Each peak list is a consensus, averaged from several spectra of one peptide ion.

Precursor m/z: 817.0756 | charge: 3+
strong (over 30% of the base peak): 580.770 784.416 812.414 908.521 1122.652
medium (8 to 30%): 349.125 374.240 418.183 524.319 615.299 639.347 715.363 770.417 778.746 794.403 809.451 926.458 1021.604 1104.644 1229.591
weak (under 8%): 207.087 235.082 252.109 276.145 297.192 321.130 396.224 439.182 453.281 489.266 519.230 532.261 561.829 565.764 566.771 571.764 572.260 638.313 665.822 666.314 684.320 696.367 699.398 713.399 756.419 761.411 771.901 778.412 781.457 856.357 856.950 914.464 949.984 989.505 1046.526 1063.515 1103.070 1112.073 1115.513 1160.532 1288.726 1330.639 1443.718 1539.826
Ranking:
1. KGGPLADGIVITPSH(+79.97)NPPEDGGIK 99%
Modifications: phosphorylation on H15
Formula: C104H170N29O37P
Calculated monoisotopic mass: 2448.2050 Da
Bonds covered: 13 of 23
Fragment assignments: 812.41 is y8+, 784.42 is p-H3PO4+++, 1122.65 is b12+, 908.52 is b10+, 374.24 is y4+, 809.45 is b9+, 926.46 is y9+, 1021.60 is b11+, 639.35 is b7+, 715.36 is y7+, 794.40 is y8-H2O+, 524.32 is b6+, 1104.64 is b12-H2O+, 439.18 is int(PPED), 489.27 is y5+, 696.37 is b8+, 453.28 is b5+, 561.83 is b12++, 1288.73 is b14-H2O+, 781.46 is a9+, 396.22 is b9-H2O++

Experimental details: Species of origin: Escherichia coli. Fragmentation used: HCD.